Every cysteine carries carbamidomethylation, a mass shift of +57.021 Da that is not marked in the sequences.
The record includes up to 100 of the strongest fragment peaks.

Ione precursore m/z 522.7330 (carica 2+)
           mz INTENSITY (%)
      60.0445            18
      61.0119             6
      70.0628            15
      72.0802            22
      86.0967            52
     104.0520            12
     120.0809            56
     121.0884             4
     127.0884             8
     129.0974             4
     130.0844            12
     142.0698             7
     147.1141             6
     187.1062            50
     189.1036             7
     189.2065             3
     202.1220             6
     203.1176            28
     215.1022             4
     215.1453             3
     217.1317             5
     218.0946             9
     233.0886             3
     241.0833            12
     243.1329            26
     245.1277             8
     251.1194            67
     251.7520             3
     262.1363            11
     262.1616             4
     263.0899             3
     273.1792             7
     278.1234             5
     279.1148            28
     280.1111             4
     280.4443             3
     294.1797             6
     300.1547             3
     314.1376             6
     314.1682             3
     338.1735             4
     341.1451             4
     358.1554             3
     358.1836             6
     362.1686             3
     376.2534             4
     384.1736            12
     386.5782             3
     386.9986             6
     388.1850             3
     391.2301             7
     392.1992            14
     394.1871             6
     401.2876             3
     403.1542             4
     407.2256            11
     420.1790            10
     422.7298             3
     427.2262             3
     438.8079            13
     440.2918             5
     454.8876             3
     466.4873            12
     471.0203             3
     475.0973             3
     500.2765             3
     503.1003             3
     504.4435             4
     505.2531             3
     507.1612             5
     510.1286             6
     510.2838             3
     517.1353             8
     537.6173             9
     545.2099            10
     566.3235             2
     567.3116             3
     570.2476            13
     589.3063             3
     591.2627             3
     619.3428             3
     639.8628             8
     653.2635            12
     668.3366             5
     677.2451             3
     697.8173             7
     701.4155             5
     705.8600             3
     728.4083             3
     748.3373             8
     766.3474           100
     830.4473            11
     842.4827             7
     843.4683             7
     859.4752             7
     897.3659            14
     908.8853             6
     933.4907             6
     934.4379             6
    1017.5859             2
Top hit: FMLEMMDK
ID confidence: moderate
Peak assignments:
86.10 → immonium L/I
104.05 → immonium M
120.08 → immonium F
130.08 → y1-NH3
147.11 → y1
251.12 → a2
262.14 → y2
279.11 → b2
392.20 → b3
653.26 → y5
748.34 → y6-H2O
766.35 → y6

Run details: Source species: Morus alba. The sample: material: suspension culture cells; extract: total protein, phenol extraction, tryptic digest; treatment: control (unelicited); time: 24 h. The protein sample was treated with trypsin for digestion. Recorded with CID fragmentation (instrument: 6550 iFunnel Q-TOF LC/MS).